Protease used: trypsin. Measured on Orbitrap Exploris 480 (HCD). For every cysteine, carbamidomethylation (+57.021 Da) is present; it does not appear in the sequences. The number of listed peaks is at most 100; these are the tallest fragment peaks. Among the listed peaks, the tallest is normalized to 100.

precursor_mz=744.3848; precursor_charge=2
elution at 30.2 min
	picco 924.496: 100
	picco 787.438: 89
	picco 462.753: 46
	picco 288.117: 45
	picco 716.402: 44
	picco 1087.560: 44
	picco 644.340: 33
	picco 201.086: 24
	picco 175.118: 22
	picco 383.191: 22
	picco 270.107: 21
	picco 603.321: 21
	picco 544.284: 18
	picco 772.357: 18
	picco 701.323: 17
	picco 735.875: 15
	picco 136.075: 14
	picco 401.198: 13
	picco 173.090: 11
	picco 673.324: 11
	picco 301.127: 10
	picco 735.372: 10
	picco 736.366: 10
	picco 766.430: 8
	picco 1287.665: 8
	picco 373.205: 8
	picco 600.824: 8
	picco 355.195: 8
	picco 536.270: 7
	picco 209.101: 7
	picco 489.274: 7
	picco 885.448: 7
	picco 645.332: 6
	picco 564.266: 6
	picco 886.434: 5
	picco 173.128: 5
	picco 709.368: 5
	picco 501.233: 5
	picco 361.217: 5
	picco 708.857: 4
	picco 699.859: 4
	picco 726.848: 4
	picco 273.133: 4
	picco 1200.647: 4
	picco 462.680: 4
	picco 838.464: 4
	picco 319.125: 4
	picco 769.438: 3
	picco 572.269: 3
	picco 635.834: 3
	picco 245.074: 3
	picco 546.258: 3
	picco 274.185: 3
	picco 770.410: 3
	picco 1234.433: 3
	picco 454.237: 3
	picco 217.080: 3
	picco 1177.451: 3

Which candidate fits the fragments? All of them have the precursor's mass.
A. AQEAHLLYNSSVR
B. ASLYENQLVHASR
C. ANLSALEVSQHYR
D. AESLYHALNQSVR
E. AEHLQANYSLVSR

Answer: D

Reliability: secure, 99%
Peaks accounted for:
ion	m/z
imm. Y	136.08
a2+	173.09
y1+	175.12
b2+	201.09
internal HA	209.10
internal ES	217.08
b3-H2O+	270.11
internal YH-CO	273.13
y2+	274.19
b3+	288.12
internal YH	301.13
y3+	361.22
a4+	373.21
b4-H2O+	383.19
b4+	401.20
y8-NH3++	454.24
y8++	462.75
y4+	489.27
a5+	536.27
y9++	544.28
b5-H2O+	546.26
b5+	564.27
y10++	600.82
y5+	603.32
y11-NH3++	635.83
y11++	644.34
a6+	673.32
y12-H2O++	699.86
b6+	701.32
y12++	708.86
y6+	716.40
p-H2O++	735.37
p-NH3++	735.88
y7-H2O+	769.44
y7-NH3+	770.41
b7+	772.36
y7+	787.44
b8+	885.45
y8+	924.50
y9+	1087.56
y10+	1200.65
y11+	1287.67